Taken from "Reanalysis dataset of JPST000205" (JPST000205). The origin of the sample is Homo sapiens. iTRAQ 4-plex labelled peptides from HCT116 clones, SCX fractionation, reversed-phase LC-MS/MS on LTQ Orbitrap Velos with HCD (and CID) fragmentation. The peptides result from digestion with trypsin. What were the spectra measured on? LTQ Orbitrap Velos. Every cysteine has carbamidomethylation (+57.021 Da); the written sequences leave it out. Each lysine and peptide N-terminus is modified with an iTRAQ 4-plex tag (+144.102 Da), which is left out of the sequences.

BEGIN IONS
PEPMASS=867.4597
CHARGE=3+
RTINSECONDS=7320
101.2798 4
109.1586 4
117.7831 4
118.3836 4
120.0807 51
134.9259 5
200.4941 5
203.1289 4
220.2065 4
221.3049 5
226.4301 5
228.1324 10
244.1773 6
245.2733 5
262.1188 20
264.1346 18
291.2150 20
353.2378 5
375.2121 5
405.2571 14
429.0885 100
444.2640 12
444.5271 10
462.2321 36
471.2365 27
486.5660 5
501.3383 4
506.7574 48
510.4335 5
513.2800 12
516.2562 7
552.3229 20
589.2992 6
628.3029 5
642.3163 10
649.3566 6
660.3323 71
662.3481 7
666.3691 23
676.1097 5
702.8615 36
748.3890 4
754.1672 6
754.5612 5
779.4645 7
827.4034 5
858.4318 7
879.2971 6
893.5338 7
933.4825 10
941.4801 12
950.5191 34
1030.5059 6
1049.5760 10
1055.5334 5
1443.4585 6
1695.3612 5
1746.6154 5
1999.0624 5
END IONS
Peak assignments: 291.2150 y1 +K; 405.2571 y2 +N; 203.1289 y2++; 552.3229 y3 +F; 666.3691 y4 +N; 779.4645 y5 +L; 950.5191 y7 +GN; 1049.5760 y8 +V; 244.1773 b1 +V; 660.3323 b5; 858.4318 b7 +PT; 1030.5059 b9 +TA; 933.4825 y7-NH3; 513.2800 b4-H2O; 642.3163 b5-H2O; 941.4801 b8-H2O; 120.0807 imm F
Candidates, best first:
- VEGTEPTTAFNLFVGNLNFNK (near certain, 99%)
PTMs: only the fixed ones | Error: +1.8 ppm | Backbone bonds with an ion: 11 of 20 | Residues the ladder does not order: E2-E5, P6-T7, T8-A9, F10-F13, G15-N16